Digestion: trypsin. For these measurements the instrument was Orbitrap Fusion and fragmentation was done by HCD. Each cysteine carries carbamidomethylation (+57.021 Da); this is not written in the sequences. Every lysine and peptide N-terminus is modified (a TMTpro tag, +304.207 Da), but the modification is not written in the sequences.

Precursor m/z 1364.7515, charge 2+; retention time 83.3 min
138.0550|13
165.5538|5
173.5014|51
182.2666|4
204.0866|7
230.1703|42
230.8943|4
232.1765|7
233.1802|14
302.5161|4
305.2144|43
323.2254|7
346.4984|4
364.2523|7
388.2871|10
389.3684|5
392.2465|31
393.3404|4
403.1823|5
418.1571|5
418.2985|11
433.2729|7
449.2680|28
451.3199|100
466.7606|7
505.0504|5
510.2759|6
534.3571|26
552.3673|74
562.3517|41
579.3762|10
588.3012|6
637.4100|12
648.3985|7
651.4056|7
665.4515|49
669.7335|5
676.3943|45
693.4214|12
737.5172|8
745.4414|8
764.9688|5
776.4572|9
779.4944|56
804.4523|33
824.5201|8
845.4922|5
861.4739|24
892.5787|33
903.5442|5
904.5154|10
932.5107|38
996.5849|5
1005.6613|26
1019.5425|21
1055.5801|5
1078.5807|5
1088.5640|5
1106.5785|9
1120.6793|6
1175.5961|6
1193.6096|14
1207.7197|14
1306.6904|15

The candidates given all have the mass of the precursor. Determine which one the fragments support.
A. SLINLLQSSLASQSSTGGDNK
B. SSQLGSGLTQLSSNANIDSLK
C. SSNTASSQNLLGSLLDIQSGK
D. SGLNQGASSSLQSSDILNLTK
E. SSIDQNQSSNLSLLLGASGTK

Pick D, SGLNQGASSSLQSSDILNLTK. Counting the matched b and y ions gives 2 for A, 3 for B, 2 for C, 19 for D and 3 for E.

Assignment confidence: 99%
Peak labels: y1 at 451.32 | y2 at 552.37 | y4 at 779.49 | y3 at 665.45 | b4 at 676.39 | cleaved tag at 305.21 | b3 at 562.35 | b7 at 932.51 | b5 at 804.45 | y5 at 892.58 | b1 at 392.25 | b2 at 449.27 | a3 at 534.36 | y6 at 1005.66 | b6 at 861.47 | b8 at 1019.54 | b11 at 1306.69 | b10 at 1193.61 | y8 at 1207.72 | a7 at 904.52 | a5 at 776.46 | b9 at 1106.58 | a4 at 648.40 | a1 at 364.25 | b10-H2O at 1175.60 | y7 at 1120.68 | b9-H2O at 1088.56 | a9 at 1078.58 | QSSD internal at 418.16 | SSDI internal at 403.18